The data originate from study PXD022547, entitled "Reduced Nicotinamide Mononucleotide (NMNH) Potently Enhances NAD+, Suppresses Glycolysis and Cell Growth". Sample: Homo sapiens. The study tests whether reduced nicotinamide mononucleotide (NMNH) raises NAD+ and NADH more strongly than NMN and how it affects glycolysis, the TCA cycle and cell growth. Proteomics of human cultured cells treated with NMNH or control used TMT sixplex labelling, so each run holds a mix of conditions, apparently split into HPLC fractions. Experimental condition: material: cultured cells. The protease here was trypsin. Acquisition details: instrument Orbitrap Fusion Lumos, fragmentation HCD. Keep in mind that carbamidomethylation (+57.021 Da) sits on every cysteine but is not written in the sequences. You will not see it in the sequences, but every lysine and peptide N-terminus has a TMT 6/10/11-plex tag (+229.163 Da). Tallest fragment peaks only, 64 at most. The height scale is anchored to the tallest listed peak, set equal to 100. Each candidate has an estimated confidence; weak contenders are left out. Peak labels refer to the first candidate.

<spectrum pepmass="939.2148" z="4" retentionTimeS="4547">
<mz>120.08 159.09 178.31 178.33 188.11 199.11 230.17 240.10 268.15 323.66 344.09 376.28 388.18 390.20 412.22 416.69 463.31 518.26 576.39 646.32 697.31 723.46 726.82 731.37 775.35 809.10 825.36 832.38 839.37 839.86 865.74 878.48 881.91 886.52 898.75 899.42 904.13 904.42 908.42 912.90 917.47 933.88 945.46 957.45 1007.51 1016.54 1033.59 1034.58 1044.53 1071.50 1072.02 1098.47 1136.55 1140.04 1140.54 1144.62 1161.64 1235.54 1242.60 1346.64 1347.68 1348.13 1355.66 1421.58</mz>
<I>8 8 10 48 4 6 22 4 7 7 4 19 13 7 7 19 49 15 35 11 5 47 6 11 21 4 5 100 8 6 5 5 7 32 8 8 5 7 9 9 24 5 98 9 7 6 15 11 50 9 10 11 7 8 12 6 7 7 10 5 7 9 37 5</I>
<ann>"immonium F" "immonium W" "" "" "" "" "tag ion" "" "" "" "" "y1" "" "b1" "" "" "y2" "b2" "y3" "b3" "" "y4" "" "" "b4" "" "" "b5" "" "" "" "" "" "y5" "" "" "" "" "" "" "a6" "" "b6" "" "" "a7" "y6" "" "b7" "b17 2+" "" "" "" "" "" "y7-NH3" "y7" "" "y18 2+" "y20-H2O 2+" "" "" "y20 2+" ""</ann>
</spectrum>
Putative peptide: CQQEGLVPEGGVEEERDHWQQFYFLSK (near certain, 99%)
Mods: only the fixed ones | Chemical formula: C162[13C]8H251N41[15N]2O51S | Share of listed intensity explained: 65% | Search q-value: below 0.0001 | Species: Homo sapiens | Observed mass: 3752.830 Da